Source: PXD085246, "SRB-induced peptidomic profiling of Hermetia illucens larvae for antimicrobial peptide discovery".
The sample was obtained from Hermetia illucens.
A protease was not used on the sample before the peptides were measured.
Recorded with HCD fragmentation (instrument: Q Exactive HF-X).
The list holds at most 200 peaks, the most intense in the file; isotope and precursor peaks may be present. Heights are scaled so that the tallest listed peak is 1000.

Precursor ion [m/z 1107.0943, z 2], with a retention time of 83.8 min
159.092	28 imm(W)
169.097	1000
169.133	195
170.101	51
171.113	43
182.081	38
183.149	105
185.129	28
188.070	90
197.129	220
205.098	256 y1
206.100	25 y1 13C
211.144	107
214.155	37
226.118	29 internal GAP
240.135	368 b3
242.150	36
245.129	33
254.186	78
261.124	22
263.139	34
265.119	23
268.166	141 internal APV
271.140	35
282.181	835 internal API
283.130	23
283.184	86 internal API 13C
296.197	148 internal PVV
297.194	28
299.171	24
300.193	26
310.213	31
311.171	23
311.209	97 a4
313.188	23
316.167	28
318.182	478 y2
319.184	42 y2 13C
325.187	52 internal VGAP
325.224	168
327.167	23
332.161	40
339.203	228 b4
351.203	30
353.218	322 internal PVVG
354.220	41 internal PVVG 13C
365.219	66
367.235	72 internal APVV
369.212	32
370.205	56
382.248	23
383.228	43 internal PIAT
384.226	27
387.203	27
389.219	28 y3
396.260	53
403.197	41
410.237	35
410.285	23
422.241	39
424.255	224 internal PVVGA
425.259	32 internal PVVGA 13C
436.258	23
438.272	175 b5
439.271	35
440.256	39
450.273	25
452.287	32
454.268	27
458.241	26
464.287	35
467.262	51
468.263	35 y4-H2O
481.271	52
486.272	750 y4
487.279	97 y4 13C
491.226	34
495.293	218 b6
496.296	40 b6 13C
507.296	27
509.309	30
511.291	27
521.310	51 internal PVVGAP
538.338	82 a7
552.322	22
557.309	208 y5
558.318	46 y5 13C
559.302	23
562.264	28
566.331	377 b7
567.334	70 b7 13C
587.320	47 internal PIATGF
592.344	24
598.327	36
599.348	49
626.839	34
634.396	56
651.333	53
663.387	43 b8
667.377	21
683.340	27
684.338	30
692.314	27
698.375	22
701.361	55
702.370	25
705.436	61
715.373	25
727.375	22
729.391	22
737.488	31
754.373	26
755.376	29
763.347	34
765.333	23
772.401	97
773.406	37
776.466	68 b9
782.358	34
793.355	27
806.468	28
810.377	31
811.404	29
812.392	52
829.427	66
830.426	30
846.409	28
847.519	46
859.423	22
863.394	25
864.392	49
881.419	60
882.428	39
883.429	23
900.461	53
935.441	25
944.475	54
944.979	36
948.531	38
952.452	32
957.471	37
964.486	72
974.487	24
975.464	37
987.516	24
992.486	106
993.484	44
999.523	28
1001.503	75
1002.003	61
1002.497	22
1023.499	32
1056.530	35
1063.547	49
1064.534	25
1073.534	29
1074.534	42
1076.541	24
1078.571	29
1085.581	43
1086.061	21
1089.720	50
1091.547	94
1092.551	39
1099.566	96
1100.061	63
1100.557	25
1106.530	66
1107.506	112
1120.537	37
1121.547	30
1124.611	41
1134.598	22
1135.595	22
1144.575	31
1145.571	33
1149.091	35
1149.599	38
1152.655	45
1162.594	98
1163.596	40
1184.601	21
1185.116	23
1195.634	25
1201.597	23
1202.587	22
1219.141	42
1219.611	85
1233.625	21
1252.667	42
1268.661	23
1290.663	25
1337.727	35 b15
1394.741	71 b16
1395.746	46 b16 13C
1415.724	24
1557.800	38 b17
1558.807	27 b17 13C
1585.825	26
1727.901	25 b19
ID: AAPVVGAPIATGFNAGYVAPALW, 0.99
Molecular formula: C106H157N25O27 | Calculated monoisotopic mass: 2212.1681 Da | Share of listed intensity explained: 45% | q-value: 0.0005 | Protein: Cuticle protein 16.5 (HERILL_LOCUS4055, A0A7R8UHZ7) | Species: Hermetia illucens